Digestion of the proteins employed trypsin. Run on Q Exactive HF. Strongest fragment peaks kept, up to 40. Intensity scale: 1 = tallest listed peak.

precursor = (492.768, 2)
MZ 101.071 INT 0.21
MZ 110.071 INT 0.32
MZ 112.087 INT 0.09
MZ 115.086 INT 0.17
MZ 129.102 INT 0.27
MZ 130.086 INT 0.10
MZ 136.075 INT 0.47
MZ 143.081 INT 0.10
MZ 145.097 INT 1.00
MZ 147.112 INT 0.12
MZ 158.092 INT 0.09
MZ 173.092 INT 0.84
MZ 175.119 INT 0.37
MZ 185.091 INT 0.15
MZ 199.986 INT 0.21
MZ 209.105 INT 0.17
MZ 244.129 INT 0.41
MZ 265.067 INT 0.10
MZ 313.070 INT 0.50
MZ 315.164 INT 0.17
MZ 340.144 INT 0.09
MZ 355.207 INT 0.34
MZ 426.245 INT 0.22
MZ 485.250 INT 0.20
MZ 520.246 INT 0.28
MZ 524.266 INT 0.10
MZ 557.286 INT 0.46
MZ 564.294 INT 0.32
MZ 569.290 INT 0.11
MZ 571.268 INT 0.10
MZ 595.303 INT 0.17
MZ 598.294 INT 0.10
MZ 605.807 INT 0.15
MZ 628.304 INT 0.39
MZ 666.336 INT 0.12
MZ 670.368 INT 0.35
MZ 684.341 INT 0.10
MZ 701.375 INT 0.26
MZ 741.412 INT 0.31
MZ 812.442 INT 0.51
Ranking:
1. TAAAIMAHAK (confidence 0.99)
Modifications: none
Formula: C42H73N13O12S
Intensity explained: 56%
Backbone bonds with an ion: 7 of 9
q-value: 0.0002
Measured neutral mass: 983.521 Da
Marked peaks: 110.071: immonium H, 115.086: int AA-CO, 129.102: y1-H2O, 130.086: y1-NH3, 143.081: int AA, 145.097: a2, 147.112: y1, 173.092: b2, 209.105: int AH, 244.129: b3, 315.164: b4, 340.144: int MAH, 355.207: y3, 426.245: y4, 557.286: y5, 670.368: y6, 741.412: y7, 812.442: y8